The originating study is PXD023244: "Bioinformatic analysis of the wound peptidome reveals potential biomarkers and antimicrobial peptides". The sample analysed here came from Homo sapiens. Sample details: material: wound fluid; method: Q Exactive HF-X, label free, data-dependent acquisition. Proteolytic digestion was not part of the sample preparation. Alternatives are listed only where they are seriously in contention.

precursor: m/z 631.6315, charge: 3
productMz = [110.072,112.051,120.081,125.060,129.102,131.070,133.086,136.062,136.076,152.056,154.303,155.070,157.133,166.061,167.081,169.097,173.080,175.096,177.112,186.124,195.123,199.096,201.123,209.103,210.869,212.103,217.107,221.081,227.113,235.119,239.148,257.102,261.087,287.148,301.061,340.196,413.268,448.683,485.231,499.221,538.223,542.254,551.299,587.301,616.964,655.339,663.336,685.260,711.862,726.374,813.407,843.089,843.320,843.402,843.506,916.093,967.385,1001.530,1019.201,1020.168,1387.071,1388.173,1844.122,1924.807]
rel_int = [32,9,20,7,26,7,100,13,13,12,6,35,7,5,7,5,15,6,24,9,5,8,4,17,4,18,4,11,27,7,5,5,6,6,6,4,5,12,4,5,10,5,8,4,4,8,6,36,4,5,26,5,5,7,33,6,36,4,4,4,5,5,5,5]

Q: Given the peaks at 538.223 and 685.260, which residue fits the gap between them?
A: The observed gap, 147.037, agrees with the residue mass of methionine (M) with oxidation, 147.035.

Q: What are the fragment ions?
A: y2 at 227.113, y3 at 340.196, y5 at 542.254, y6 at 655.339, y7 at 726.374, y8 at 813.407, b2 at 209.103, b4(2+) at 212.103, b5 at 538.223, b6 at 685.260, b8(2+) at 448.683, b9 at 967.385, immonium H at 110.072

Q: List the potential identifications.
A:
#1 AHVDDM(+15.99)PNALSALSDLHA - 99%